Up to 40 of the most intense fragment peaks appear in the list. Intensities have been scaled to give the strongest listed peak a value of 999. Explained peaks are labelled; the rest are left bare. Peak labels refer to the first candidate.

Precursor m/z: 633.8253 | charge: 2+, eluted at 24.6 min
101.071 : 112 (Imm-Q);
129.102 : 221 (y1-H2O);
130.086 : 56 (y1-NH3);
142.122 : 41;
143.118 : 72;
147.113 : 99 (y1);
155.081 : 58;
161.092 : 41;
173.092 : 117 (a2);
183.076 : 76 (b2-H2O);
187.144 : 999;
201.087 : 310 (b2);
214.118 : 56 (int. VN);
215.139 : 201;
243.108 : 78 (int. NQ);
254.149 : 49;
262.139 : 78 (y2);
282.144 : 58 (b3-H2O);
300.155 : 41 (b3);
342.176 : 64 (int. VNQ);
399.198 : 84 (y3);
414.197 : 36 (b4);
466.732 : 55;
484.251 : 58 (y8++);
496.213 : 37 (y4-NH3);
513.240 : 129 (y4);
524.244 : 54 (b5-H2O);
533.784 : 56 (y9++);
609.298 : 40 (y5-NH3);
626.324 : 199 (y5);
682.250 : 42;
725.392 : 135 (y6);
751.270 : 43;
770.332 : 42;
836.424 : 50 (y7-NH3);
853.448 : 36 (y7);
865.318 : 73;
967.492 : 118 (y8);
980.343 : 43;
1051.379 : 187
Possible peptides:
* EAVNQVLNHDK, 99%
Elemental formula: C53H87N17O19
Theoretical neutral mass: 1265.6364 Da
Share of listed intensity explained: 55%
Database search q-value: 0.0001
Organism: Sparus aurata
Measured neutral mass: 1265.636 Da

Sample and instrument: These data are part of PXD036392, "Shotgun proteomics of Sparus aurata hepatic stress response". Sample source (organism): Sparus aurata. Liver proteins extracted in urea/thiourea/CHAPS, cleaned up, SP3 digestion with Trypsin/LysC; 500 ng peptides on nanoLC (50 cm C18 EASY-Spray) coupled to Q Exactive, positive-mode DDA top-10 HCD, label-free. Sample details: material: liver; trial: overcrowding; time: 54 days. Digestion of the proteins employed trypsin. Acquired on Q Exactive.